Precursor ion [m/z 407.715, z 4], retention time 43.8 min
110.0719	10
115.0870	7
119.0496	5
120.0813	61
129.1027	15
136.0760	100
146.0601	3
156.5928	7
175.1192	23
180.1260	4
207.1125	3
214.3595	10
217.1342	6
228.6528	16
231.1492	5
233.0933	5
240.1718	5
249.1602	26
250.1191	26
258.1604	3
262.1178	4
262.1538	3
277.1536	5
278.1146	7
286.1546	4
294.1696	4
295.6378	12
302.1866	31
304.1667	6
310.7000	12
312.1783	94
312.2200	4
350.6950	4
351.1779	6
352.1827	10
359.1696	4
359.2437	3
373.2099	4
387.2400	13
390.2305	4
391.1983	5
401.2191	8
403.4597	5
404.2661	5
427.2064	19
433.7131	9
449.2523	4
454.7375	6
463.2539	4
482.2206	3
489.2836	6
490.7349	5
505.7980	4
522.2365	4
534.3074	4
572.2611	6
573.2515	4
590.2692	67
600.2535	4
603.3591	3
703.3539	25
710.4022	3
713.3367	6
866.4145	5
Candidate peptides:
1. KKFPFNYIYDHR (firm, 99%)
Chemical formula: C79H110N20O18; Monoisotopic mass: 1626.8307 Da; Cleavages seen: 9 of 11; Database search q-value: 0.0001; From protein: Leukocyte elastase inhibitor isoform X1 (serpinb1, A0AC58I2K6); Protein's organism: Danio rerio; Residues the ladder does not order: P4-F5
Fragment annotation:
m/z 110.0719: immonium H
m/z 120.0813: immonium F
m/z 129.1027: b2++
m/z 136.0760: immonium Y
m/z 156.5928: y2++
m/z 175.1192: y1
m/z 240.1718: b2-NH3
m/z 249.1602: int(YI-CO)
m/z 250.1191: int(NY-CO)
m/z 262.1178: int(FN)
m/z 277.1536: int(YI)
m/z 278.1146: int(NY)
m/z 294.1696: y2-H2O
m/z 295.6378: y4++
m/z 312.1783: y2
m/z 352.1827: y5++
m/z 359.1696: int(PFN)
m/z 373.2099: b6-NH3++
m/z 387.2400: b3-NH3
m/z 391.1983: int(NYI)
m/z 401.2191: b9+++
m/z 403.4597: precursor-NH3++++
m/z 404.2661: b3
m/z 427.2064: y3
m/z 433.7131: y6++
m/z 454.7375: b7-NH3++
m/z 463.2539: b7++
m/z 482.2206: y7-NH3++
m/z 490.7349: y7++
m/z 522.2365: int(PFNY)
m/z 572.2611: y4-H2O
m/z 590.2692: y4
m/z 703.3539: y5
m/z 866.4145: y6

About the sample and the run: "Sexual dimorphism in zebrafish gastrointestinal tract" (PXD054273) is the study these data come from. Sample species: Danio rerio. For digestion, trypsin was used. Recorded with HCD fragmentation (instrument: Q Exactive HF).